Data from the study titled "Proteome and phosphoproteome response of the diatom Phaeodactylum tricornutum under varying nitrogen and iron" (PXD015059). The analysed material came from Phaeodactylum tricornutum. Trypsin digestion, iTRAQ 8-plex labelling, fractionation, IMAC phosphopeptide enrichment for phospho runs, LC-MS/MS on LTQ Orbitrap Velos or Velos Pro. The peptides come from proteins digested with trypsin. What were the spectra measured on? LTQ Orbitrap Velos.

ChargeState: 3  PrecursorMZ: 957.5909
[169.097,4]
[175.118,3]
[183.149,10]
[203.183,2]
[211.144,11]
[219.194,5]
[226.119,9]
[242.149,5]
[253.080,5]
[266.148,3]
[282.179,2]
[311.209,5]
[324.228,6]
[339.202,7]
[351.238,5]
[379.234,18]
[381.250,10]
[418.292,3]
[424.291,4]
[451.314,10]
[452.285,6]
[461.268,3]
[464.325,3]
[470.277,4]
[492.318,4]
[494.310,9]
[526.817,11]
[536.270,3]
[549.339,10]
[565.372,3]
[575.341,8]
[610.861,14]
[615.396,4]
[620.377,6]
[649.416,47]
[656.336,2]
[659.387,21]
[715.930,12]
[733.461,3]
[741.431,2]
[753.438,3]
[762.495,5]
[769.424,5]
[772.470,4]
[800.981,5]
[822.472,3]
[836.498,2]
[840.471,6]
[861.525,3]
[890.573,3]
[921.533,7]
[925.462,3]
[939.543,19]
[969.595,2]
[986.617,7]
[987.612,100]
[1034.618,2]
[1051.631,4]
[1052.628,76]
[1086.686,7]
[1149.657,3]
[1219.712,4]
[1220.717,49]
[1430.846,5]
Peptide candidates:
  (+304.21)-TFSLSVLPAPLIGALVPGALPTK(+304.21) (prob. 0.99)
Formula: C122[13C]14H228N30[15N]2O34; Calculated mass: 2869.7506 Da; Explained intensity: 73%; Bond coverage: 12 of 22; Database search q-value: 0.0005; From protein: Uncharacterized protein (PHATRDRAFT_44437, B7FU37); Residues: 330-352; Precursor neutral mass: 2869.751 Da; Order not shown by the fragments: T1-L4, P8-A9, P10-L11, I12-L15, G18-A19, P21-T22
Peak assignments:
- y1+, 451.31
- y3+, 649.42
- y4+, 762.50
- y6+, 890.57
- y7+, 987.61
- y7++, 494.31
- y8+, 1086.69
- b4+, 753.44
- b5+, 840.47
- b6+, 939.54
- b7+, 1052.63
- b9+, 1220.72
- b11+, 1430.85
- y7-H2O+, 969.60
- b5-H2O+, 822.47
- b6-H2O+, 921.53
- b7-H2O+, 1034.62
- internal-PA, 169.10
- internal-LP-CO, 183.15
- internal-LP, 211.14
- internal-PGA, 226.12
- internal-IGA, 242.15
- internal-PAP, 266.15
- internal-LPA, 282.18
- internal-PLI, 324.23
- internal-PGAL, 339.20
- internal-LPAP, 379.23
- internal-VLPA, 381.25
- internal-PLIGA, 452.29
- internal-PAPLI, 492.32
- internal-PAPLIG, 549.34
- internal-PLIGAL, 565.37